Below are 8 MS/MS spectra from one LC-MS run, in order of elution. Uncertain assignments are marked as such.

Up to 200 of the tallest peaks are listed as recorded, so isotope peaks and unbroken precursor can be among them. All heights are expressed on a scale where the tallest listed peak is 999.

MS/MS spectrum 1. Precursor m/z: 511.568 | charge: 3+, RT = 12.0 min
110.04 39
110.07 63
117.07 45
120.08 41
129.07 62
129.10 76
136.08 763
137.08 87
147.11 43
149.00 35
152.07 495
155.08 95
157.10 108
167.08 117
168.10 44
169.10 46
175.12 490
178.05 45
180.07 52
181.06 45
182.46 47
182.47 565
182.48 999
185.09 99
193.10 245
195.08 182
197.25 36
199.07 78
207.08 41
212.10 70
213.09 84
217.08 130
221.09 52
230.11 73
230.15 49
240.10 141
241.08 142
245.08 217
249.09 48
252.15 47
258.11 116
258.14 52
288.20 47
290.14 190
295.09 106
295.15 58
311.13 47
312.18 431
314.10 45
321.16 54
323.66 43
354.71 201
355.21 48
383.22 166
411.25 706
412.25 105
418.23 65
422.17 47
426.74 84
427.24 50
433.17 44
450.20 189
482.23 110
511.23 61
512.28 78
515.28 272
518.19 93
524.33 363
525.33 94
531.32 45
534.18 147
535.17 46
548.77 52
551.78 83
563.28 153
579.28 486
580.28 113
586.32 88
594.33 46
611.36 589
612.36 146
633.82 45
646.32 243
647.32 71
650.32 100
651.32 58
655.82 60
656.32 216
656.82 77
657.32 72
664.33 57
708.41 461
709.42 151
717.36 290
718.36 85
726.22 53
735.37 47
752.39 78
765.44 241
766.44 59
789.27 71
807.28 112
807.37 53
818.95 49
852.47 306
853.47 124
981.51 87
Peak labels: {"110.07": "imm(H)", "136.08": "imm(Y)", "137.08": "imm(Y) M+1", "175.12": "y1", "241.08": "b2-H2O", "295.15": "y2-NH3", "312.18": "y2", "354.71": "y6++", "355.21": "y6++ M+1", "383.22": "y7++", "411.25": "y3", "412.25": "y3 M+1", "426.74": "y8++", "427.24": "y8++ M+1", "524.33": "y4", "525.33": "y4 M+1", "594.33": "y5-NH3", "611.36": "y5", "612.36": "y5 M+1", "708.41": "y6", "709.42": "y6 M+1", "765.44": "y7", "766.44": "y7 M+1", "852.47": "y8", "853.47": "y8 M+1", "981.51": "y9"}
Top candidate: EEYEESGPSIVHR isolated at M+1
Confidence: 90%
Modifications: none; Bond coverage: 9 of 12

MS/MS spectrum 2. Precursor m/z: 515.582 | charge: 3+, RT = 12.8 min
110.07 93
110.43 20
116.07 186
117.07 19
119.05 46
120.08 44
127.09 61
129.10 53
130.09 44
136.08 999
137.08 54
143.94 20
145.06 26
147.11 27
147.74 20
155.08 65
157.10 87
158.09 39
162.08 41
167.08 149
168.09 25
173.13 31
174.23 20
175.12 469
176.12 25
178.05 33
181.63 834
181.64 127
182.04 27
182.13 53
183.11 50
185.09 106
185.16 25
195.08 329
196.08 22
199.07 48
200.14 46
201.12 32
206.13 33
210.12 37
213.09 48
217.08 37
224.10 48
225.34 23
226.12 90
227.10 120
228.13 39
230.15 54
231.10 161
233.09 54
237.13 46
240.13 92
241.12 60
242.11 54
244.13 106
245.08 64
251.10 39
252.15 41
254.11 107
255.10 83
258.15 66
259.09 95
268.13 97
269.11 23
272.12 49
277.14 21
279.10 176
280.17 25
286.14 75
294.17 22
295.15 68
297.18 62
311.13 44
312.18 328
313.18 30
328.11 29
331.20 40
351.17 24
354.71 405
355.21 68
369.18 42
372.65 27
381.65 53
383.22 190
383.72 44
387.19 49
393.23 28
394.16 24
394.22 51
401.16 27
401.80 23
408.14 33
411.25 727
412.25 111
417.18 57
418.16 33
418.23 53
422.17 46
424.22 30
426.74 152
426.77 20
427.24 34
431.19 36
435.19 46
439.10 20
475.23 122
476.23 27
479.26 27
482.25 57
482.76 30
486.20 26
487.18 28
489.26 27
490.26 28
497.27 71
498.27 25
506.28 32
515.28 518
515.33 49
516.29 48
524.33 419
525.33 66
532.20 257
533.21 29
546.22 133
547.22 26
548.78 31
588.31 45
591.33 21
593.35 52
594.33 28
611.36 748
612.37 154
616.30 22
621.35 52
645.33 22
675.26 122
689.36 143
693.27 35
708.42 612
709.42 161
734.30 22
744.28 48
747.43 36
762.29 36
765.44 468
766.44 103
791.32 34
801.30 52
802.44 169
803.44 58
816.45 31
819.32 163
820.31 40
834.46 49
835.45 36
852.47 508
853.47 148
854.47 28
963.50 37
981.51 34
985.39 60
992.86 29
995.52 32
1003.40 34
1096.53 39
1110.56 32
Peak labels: {"110.07": "imm(H)", "117.07": "internal SG-CO", "127.09": "internal GP-CO", "129.10": "a1", "136.08": "imm(Y)", "137.08": "imm(Y) M+1", "145.06": "internal SG", "155.08": "internal GP", "157.10": "b1", "158.09": "y1-NH3", "167.08": "internal PS-H2O", "168.09": "internal PS-H2O M+1", "173.13": "internal SI-CO", "175.12": "y1", "176.12": "y1 M+1", "183.11": "internal SI-H2O", "185.09": "internal PS", "199.07": "internal ES-H2O", "201.12": "internal SI", "206.13": "y3++", "217.08": "internal ES", "224.10": "internal SGP-H2O", "237.13": "internal VH", "242.11": "internal SGP", "245.08": "internal DE", "251.10": "internal YD-CO", "258.15": "a2", "268.13": "b2-H2O", "269.11": "b2-NH3", "279.10": "internal YD", "286.14": "b2", "294.17": "y2-H2O", "295.15": "y2-NH3", "297.18": "y5-H2O++", "312.18": "y2", "354.71": "y6++", "355.21": "y6++ M+1", "383.22": "y7++", "383.72": "y7++ M+1", "393.23": "y3-H2O", "394.22": "y3-NH3", "408.14": "internal EYD", "411.25": "y3", "412.25": "y3 M+1", "426.74": "y8++", "427.24": "y8++ M+1", "431.19": "b3-H2O", "482.25": "y9-H2O++", "482.76": "y9-H2O++ M+1", "524.33": "y4", "525.33": "y4 M+1", "546.22": "b4-H2O", "548.78": "y10++", "593.35": "y5-H2O", "594.33": "y5-NH3", "611.36": "y5", "612.37": "y5 M+1", "675.26": "b5-H2O", "693.27": "b5", "708.42": "y6", "709.42": "y6 M+1", "747.43": "y7-H2O", "762.29": "b6-H2O", "765.44": "y7", "766.44": "y7 M+1", "819.32": "b7-H2O", "820.31": "b7-H2O M+1", "834.46": "y8-H2O", "835.45": "y8-NH3", "852.47": "y8", "853.47": "y8 M+1", "854.47": "y8 M+2", "963.50": "y9-H2O", "981.51": "y9", "1003.40": "b9-H2O", "1096.53": "y10"}
Top candidate: [+28.0313]-QEYDESGPSIVHR
Confidence: 90%
Modifications: dimethylation on the N-terminus; Bond coverage: 12 of 12

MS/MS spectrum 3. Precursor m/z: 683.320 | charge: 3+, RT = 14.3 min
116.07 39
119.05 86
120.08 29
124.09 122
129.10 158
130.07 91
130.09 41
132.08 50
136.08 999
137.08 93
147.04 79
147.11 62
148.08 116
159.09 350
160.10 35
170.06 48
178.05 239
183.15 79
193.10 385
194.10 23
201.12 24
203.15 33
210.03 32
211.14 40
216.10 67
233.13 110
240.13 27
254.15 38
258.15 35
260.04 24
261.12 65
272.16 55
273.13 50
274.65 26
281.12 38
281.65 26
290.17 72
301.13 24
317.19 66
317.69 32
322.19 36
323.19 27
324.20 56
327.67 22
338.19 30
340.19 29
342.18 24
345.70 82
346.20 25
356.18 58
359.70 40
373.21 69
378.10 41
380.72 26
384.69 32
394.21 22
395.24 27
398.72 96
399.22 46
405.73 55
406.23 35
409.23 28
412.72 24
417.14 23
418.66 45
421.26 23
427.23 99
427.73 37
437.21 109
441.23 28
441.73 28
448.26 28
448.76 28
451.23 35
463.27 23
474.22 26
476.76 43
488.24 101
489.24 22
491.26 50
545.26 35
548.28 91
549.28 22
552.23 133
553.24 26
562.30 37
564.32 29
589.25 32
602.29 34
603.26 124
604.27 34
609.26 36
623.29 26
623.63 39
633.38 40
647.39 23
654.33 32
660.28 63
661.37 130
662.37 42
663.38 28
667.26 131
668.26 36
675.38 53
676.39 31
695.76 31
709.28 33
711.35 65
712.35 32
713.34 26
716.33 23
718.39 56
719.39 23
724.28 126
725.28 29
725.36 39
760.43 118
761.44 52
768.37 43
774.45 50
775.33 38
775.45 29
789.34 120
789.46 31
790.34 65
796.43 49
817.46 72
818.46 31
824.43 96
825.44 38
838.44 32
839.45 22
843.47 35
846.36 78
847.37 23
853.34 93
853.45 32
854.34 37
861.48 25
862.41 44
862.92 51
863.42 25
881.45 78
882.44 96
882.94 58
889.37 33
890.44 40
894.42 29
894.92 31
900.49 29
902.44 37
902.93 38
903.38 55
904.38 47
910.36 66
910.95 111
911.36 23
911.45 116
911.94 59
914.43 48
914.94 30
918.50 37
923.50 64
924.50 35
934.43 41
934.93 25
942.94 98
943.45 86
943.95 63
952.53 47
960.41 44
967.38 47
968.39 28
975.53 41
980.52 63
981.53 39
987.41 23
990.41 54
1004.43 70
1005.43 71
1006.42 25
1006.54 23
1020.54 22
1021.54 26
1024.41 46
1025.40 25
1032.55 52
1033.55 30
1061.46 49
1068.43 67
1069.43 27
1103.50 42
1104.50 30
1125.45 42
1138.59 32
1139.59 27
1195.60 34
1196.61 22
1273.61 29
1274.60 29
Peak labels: {"129.10": "y1-H2O", "130.09": "y1-NH3", "136.08": "imm(Y)", "137.08": "imm(Y) M+1", "147.11": "y1", "159.09": "imm(W)", "160.10": "imm(W) M+1", "233.13": "a2", "258.15": "y2-H2O", "261.12": "b2", "340.19": "internal PIE", "418.66": "y6-NH3++", "488.24": "y4-CH4SO", "489.24": "y4-CH4SO M+1", "552.23": "y4", "553.24": "y4 M+1", "603.26": "y5-CH4SO", "604.27": "y5-CH4SO M+1", "667.26": "y5", "668.26": "y5 M+1", "789.34": "y6-CH4SO", "790.34": "y6-CH4SO M+1", "853.34": "y6", "854.34": "y6 M+1", "862.41": "y14-CH4SO++", "862.92": "y14-CH4SO++ M+1", "863.42": "y14-CH4SO++ M+2", "894.42": "y14++", "894.92": "y14++ M+1", "903.38": "y7-CH4SO", "904.38": "y7-CH4SO M+1", "910.95": "y15-CH4SO++", "911.45": "y15-CH4SO++ M+1", "911.94": "y15-CH4SO++ M+2", "934.43": "y15-NH3++", "934.93": "y15-NH3++ M+1", "942.94": "y15++", "943.45": "y15++ M+1", "943.95": "y15++ M+2", "952.53": "a8", "967.38": "y7", "968.39": "y7 M+1", "980.52": "b8", "981.53": "b8 M+1", "1004.43": "y8-CH4SO", "1005.43": "y8-CH4SO M+1", "1068.43": "y8", "1069.43": "y8 M+1", "1195.60": "b10", "1196.61": "b10 M+1"}
Top candidate: YPIEH[+57.0215]GIITNWDEM[+15.9949]EK
Confidence: 40%
Competing matches: YPIE[+57.0215]HGIITNWDEM[+15.9949]EK (20%); [+57.0215]-YPIEHGIITNWDEM[+15.9949]EK (10%)
These differ only in where the modification sits.

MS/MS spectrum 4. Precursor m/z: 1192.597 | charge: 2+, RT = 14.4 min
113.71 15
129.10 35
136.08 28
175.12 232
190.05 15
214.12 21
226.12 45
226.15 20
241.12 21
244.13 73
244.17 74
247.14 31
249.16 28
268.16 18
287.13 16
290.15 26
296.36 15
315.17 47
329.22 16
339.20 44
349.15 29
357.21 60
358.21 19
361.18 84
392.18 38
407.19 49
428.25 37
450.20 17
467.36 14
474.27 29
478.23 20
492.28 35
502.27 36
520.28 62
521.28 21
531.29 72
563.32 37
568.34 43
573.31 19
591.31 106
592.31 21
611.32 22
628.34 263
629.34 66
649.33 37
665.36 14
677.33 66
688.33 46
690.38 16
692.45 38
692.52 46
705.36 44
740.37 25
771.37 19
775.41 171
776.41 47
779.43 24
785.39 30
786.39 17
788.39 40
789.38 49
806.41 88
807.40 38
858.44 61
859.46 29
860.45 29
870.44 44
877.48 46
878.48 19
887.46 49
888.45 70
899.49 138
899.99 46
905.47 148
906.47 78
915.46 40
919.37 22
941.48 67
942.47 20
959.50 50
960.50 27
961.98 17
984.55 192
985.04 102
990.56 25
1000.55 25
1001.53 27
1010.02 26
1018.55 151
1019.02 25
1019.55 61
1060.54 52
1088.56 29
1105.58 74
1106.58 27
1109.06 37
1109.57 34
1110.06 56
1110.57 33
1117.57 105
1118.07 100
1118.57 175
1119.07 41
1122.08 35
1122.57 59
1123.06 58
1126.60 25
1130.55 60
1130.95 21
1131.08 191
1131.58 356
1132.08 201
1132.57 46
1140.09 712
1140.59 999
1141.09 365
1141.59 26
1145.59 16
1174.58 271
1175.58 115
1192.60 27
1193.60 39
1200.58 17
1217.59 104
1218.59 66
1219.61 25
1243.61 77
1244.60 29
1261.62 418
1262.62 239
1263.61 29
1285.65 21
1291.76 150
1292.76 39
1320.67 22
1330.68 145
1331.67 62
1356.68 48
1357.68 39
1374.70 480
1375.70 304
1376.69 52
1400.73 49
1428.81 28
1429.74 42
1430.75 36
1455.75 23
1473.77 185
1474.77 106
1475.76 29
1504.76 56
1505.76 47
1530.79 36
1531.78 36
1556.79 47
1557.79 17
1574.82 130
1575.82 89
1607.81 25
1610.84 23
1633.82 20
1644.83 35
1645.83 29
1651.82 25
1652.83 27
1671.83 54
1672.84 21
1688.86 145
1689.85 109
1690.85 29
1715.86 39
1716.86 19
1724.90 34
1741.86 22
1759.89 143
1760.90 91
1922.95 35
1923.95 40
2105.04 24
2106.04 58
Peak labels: no assignments
Top candidate: unidentified

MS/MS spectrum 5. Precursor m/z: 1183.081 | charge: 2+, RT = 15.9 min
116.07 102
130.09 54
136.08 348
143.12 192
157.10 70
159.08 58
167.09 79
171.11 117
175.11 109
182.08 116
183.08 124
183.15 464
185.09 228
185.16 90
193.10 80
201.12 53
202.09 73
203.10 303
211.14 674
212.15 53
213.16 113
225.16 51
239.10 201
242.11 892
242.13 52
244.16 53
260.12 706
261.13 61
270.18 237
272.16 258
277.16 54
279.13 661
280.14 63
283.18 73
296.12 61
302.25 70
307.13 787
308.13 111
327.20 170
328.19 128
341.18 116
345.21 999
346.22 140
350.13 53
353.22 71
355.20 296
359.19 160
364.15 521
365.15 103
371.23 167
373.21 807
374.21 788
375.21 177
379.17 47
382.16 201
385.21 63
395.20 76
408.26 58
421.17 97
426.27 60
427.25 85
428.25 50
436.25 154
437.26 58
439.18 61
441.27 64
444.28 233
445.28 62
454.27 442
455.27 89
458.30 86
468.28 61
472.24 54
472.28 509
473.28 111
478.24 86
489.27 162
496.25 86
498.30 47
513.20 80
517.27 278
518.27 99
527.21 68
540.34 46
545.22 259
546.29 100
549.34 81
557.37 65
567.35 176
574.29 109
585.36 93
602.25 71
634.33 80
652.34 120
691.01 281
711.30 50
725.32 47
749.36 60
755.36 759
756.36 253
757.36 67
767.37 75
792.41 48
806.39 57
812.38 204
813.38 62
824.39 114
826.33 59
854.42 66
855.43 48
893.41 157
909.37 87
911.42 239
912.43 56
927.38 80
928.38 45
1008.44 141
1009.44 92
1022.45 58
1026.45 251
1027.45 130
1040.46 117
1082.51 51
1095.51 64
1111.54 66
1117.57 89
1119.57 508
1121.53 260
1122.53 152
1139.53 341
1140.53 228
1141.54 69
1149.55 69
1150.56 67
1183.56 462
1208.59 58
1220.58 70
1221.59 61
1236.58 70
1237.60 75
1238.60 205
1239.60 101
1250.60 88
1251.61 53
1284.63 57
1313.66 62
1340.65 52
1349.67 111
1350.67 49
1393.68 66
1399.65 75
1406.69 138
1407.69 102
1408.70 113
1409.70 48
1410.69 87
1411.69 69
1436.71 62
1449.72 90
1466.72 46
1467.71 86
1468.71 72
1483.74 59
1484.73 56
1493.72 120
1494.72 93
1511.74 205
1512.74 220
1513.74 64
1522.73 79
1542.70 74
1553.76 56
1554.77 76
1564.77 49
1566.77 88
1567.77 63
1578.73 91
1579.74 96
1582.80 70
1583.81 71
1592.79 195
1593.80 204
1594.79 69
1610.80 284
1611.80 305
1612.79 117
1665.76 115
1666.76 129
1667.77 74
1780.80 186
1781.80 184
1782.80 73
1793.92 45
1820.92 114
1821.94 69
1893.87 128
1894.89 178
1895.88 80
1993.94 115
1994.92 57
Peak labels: {"136.08": "imm(Y)", "175.11": "a2", "185.09": "b2-H2O", "203.10": "b2", "242.11": "b3-H2O", "260.12": "b3", "261.13": "b3 M+1", "270.18": "internal GIV", "272.16": "internal TGI", "328.19": "internal VLD", "345.21": "a4", "346.22": "a4 M+1", "350.13": "internal YEG", "355.20": "b4-H2O", "371.23": "internal TGIV", "373.21": "b4", "374.21": "internal PIY", "375.21": "internal PIY M+1", "395.20": "internal GVTH", "421.17": "y4-H2O", "439.18": "y4", "441.27": "internal IVLD", "444.28": "a5", "445.28": "a5 M+1", "454.27": "b5-H2O", "455.27": "b5-H2O M+1", "472.28": "b5", "473.28": "internal VPIY", "513.20": "internal YEGY", "557.37": "a6", "567.35": "b6-H2O", "585.36": "b6", "602.25": "y5", "812.38": "y7", "824.39": "y16-H2O++", "1149.55": "y10", "1150.56": "y10 M+1", "1250.60": "y11", "1251.61": "y11 M+1", "1349.67": "y12", "1350.67": "y12 M+1", "1406.69": "y13", "1407.69": "y13 M+1", "1408.70": "y13 M+2", "1409.70": "y13 M+3", "1436.71": "b15-H2O", "1553.76": "b16", "1554.77": "b16 M+1", "1578.73": "y15", "1579.74": "y15 M+1", "1665.76": "y16", "1666.76": "y16 M+1", "1667.77": "y16 M+2", "1780.80": "y17", "1781.80": "y17 M+1", "1782.80": "y17 M+2", "1893.87": "y18", "1894.89": "y18 M+1", "1895.88": "y18 M+2"}
Top candidate: TTGIVLDSGDGVTHTVPIYEGYA
Confidence: 99%
Modifications: none; Bond coverage: 14 of 22

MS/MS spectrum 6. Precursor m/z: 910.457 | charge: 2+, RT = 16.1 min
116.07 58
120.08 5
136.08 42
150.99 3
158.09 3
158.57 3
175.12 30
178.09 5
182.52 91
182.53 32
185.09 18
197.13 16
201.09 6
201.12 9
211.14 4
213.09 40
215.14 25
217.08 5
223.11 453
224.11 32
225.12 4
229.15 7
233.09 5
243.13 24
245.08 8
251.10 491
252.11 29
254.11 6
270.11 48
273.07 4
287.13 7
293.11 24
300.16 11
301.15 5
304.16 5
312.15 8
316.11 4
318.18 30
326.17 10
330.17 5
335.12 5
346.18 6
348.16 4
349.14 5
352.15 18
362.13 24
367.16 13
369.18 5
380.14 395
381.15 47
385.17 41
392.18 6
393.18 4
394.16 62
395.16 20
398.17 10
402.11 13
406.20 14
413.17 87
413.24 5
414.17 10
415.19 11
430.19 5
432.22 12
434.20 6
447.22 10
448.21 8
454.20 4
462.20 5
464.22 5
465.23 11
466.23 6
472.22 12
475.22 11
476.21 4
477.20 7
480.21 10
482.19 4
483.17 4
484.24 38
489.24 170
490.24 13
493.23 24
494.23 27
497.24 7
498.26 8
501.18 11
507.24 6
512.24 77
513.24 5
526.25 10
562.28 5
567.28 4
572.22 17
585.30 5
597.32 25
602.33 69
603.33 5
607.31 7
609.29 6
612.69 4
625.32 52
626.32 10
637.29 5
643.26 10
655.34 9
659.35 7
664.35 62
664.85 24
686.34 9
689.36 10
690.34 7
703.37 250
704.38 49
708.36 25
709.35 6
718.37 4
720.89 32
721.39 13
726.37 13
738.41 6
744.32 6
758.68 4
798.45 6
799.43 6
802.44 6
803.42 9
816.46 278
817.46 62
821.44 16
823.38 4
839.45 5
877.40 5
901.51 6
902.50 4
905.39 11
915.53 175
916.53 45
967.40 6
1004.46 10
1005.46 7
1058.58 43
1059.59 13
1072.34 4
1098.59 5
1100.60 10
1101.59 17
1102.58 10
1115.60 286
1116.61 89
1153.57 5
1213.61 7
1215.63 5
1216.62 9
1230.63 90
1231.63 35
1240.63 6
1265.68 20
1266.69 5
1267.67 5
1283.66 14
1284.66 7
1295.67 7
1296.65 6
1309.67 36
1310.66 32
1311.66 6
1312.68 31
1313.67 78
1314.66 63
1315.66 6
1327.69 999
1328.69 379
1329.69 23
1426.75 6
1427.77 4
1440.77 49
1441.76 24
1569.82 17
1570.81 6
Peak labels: no assignments
Top candidate: no peptide assigned

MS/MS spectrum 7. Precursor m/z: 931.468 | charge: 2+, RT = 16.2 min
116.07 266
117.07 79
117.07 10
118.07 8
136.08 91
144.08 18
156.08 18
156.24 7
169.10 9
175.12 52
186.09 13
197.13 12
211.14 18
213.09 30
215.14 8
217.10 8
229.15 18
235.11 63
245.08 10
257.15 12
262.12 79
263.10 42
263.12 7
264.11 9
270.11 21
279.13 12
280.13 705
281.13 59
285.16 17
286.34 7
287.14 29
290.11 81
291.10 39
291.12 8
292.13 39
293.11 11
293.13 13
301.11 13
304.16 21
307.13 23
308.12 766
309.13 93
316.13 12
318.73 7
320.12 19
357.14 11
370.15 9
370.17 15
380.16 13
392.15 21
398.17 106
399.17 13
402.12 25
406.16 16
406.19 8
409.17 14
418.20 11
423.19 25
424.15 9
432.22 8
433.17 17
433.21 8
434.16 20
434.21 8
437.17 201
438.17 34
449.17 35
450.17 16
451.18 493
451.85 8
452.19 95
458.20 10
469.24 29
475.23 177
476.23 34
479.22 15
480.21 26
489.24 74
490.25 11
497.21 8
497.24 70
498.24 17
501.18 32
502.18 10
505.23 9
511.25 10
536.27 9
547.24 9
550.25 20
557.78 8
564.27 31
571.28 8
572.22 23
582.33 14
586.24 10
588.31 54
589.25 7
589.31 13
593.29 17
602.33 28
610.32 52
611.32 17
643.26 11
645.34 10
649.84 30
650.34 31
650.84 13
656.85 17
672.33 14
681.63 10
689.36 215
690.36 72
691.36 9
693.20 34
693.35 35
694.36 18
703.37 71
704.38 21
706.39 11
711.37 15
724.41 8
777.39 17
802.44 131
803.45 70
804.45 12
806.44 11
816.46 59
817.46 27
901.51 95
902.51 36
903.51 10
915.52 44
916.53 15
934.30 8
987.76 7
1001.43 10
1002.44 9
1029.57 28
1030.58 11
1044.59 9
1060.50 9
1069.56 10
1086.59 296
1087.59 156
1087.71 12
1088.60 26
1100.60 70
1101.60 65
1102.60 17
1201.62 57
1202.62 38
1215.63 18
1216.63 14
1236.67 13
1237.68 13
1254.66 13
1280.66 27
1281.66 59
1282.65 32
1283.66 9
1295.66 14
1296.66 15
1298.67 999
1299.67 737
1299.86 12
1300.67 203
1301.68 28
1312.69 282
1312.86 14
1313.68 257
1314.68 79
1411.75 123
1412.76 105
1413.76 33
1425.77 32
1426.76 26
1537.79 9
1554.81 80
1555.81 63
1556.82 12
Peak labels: {"117.07": "a1", "118.07": "a1 M+1", "136.08": "imm(Y)", "175.12": "y1", "186.09": "internal GQ", "197.13": "internal IT-H2O", "211.14": "internal LP", "213.09": "internal PD", "215.14": "internal IT", "270.11": "internal PDG", "280.13": "a2", "281.13": "a2 M+1", "285.16": "internal IGN", "287.14": "y2-NH3", "290.11": "b2-H2O", "291.12": "b2-H2O M+1", "293.11": "internal YE", "301.11": "internal DGQ", "304.16": "y2", "308.12": "b2", "309.13": "b2 M+1", "398.17": "internal PDGQ", "399.17": "internal PDGQ M+1", "406.19": "internal YEL", "409.17": "a3", "418.20": "y3", "437.17": "b3", "438.17": "b3 M+1", "458.20": "y4-NH3", "475.23": "y4", "476.23": "y4 M+1", "511.25": "internal PDGQI", "550.25": "b4", "571.28": "y5-NH3", "588.31": "y5", "589.31": "y5 M+1", "656.85": "y12++", "672.33": "y6-NH3", "689.36": "y6", "690.36": "y6 M+1", "691.36": "y6 M+2", "802.44": "y7", "803.45": "y7 M+1", "804.45": "y7 M+2", "915.52": "y8", "916.53": "y8 M+1", "1060.50": "b9", "1100.60": "y10", "1101.60": "y10 M+1", "1102.60": "y10 M+2", "1215.63": "y11", "1216.63": "y11 M+1", "1295.66": "y12-NH3", "1296.66": "y12-NH3 M+1", "1312.69": "y12", "1313.68": "y12 M+1", "1314.68": "y12 M+2", "1425.77": "y13", "1426.76": "y13 M+1", "1537.79": "y14-NH3", "1554.81": "y14", "1555.81": "y14 M+1", "1556.82": "y14 M+2"}
Top candidate: [+57.0215]-SYELPDGQIITIGNER
Confidence: 70%

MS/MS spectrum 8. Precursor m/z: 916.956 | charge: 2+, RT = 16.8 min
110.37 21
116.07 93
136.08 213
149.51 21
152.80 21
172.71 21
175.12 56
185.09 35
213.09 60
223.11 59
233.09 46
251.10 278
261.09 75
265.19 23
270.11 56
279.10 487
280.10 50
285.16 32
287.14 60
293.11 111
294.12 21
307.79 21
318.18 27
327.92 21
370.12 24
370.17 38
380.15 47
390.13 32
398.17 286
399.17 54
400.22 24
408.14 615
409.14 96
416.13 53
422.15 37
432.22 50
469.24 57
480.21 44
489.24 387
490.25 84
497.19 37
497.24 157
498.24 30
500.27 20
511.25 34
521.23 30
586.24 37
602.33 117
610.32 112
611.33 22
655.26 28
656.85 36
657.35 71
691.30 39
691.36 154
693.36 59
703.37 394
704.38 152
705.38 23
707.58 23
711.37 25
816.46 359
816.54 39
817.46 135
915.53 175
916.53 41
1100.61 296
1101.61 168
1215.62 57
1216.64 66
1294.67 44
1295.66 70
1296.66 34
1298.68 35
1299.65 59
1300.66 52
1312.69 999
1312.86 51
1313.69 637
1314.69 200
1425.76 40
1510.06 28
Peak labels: {"136.08": "imm(Y)", "175.12": "y1", "185.09": "internal PD-CO", "213.09": "internal PD", "251.10": "a2", "261.09": "b2-H2O", "270.11": "internal PDG", "279.10": "b2", "280.10": "b2 M+1", "285.16": "internal GQV", "293.11": "internal YE", "294.12": "internal YE M+1", "318.18": "y2", "380.15": "a3", "390.13": "b3-H2O", "398.17": "internal PDGQ", "399.17": "internal PDGQ M+1", "408.14": "b3", "409.14": "b3 M+1", "432.22": "y3", "489.24": "y4", "490.25": "y4 M+1", "497.24": "internal PDGQV", "498.24": "internal PDGQV M+1", "521.23": "b4", "602.33": "y5", "610.32": "internal PDGQVI", "611.33": "internal PDGQVI M+1", "656.85": "y12++", "703.37": "y6", "704.38": "y6 M+1", "705.38": "y6 M+2", "816.46": "y7", "817.46": "y7 M+1", "1100.61": "y10", "1101.61": "y10 M+1", "1215.62": "y11", "1216.64": "y11 M+1", "1294.67": "y12-H2O", "1295.66": "y12-NH3", "1296.66": "y12-NH3 M+1", "1312.69": "y12", "1313.69": "y12 M+1", "1314.69": "y12 M+2", "1425.76": "y13"}
Top candidate: DYELPDGQVITIGNE[+14.0157]R
Confidence: 90%
Modifications: methylation on E15; Bond coverage: 12 of 15

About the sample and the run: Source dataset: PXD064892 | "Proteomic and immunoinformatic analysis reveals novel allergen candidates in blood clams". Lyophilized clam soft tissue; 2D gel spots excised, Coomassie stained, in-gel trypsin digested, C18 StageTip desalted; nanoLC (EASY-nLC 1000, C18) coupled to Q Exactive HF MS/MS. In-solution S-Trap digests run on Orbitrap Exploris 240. For digestion, trypsin was used. For these measurements the instrument was Orbitrap Exploris 240.